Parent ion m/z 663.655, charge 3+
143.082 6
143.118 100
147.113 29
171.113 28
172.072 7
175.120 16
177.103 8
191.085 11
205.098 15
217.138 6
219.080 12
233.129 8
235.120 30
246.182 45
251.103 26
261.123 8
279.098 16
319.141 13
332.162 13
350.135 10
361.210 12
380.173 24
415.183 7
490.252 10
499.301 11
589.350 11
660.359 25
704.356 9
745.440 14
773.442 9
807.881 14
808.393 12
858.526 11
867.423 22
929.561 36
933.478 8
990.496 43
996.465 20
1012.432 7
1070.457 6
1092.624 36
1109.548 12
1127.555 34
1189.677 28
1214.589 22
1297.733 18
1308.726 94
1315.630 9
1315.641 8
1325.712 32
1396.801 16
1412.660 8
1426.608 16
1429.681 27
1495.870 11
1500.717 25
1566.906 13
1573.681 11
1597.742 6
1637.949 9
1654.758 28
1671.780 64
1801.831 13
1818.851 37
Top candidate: GIFGNANTSHGC(+57.02)IGLEDVK (confidence 0.99)
Chemical formula: C84H133N25O29S | Calculated mass: 1987.9422 Da | Explained intensity: 51% | Backbone bonds with an ion: 16 of 18 | Protein: L,D-transpeptidase LppS (lppS5, A0ABY3YZW5) | Neutral mass: 1987.943 Da
Peaks accounted for: a2 (143.118), y1 (147.113), b2 (171.113), GN internal (172.072), FG-CO internal (177.103), FG internal (205.098), y2 (246.182), FGN internal (319.141), y3 (361.210), GLED internal (415.183), y4 (490.252), y6 (660.359), y7 (773.442), y15²⁺ (807.881), y8 (933.478), y9 (990.496), y10-H2O (1109.548), y10 (1127.555), y11 (1214.589), y12 (1315.630), y13-NH3 (1412.660), y13 (1429.681), y14 (1500.717), y15-NH3 (1597.742), y16-NH3 (1654.758), y16 (1671.780), y17-NH3 (1801.831), y17 (1818.851)

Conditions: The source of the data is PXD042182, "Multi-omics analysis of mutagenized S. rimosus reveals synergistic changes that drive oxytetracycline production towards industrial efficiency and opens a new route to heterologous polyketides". Sample organism: Streptomyces rimosus subsp. rimosus. The proteins were cleaved with trypsin. Data acquired on Q Exactive HF. Processing: isotope clusters collapsed and converted to charge 1; other peaks left as measured.